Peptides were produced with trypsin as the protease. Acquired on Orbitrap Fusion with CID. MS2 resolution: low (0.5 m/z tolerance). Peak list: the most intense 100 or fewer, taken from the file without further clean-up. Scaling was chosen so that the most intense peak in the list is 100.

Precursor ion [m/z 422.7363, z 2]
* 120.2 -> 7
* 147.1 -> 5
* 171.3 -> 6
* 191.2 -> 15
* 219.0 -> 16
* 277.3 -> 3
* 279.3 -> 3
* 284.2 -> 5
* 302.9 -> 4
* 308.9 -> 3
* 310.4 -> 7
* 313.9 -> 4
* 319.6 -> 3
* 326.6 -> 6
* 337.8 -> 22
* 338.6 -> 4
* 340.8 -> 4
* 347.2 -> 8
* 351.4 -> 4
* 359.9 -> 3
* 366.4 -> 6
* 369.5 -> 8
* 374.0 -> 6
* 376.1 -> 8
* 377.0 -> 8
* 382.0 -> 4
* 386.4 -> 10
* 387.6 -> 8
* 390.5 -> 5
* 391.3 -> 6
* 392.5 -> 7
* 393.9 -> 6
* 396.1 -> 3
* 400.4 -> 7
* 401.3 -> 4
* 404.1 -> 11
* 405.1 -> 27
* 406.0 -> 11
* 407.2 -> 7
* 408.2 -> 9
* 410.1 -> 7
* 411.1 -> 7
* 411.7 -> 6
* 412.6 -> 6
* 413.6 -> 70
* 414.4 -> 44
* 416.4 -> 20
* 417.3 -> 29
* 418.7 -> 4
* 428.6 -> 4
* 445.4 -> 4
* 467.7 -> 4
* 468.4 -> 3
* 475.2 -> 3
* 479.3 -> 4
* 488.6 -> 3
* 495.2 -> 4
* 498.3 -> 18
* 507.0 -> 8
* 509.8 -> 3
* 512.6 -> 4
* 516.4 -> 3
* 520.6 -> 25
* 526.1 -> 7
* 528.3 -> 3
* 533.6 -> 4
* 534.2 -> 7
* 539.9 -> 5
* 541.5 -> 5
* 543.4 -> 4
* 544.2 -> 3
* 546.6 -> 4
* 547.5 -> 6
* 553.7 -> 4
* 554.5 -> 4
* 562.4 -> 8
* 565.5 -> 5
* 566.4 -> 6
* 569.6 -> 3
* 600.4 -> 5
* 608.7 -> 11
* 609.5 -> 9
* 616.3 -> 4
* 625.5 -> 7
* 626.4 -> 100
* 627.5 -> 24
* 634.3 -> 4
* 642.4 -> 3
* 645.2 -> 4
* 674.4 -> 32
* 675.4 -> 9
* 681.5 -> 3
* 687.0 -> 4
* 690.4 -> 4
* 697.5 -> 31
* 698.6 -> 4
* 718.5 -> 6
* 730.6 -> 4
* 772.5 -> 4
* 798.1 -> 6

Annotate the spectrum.
284.2 y2 | 498.3 y4 | 626.4 y5 | 697.5 y6 | 219.0 b2 | 347.2 b3 | 690.4 b6 | 191.2 a2 | 413.6 p-18^2 | 627.5 y5 13C | 698.6 y6 13C

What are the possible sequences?
FAQTLEK(+8)
Chance of being right: 0.95
Runners-up: -